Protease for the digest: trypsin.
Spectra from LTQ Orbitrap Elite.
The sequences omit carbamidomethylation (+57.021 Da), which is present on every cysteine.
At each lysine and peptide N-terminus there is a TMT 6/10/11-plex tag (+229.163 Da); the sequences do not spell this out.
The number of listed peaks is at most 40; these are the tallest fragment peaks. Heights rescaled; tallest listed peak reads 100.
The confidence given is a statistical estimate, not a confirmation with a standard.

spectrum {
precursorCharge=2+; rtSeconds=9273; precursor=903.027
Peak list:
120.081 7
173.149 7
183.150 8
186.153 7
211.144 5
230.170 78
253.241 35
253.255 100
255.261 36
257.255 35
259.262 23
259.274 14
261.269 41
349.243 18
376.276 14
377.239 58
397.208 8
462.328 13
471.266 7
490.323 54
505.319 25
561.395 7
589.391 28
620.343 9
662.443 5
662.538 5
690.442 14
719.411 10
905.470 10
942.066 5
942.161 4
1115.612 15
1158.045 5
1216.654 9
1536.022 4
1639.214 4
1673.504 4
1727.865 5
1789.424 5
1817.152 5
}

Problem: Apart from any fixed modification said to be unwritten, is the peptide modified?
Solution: No, nothing to report.

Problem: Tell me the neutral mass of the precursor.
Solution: With 1.00728 as the proton mass, (m/z − 1.00728) × 2 = 1804.039 Da.

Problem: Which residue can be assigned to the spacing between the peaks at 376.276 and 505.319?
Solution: Taking the difference yields 129.043, in agreement with glutamate (E), residue mass 129.043.

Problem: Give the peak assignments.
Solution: 120.081 (imm F) | 230.170 (intact tag) | 349.243 (a(1)) | 376.276 (y(1)) | 377.239 (b(1)) | 397.208 (internal-PLGE) | 462.328 (a(2)) | 490.323 (b(2)) | 505.319 (y(2)) | 561.395 (a(3)) | 589.391 (b(3)) | 620.343 (y(3)) | 662.443 (a(4)) | 690.442 (b(4)) | 719.411 (y(4)) | 905.470 (y(6)) | 1115.612 (y(8)) | 1216.654 (y(9))

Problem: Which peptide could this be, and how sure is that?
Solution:
1. FLVTPLGEVDEK (prob. 99%)

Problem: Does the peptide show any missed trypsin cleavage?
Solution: No, none.

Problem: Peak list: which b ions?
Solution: b1, b2, b3 and b4.

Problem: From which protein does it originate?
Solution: Bromodomain adjacent to zinc finger domain protein 1A (MGAL_10B042218, A0A8B6GMW3), residues 1065 to 1076.

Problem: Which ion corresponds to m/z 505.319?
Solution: m/z 505.319 is due to y(2), that is, the last 2 residues (EK), charge 1+.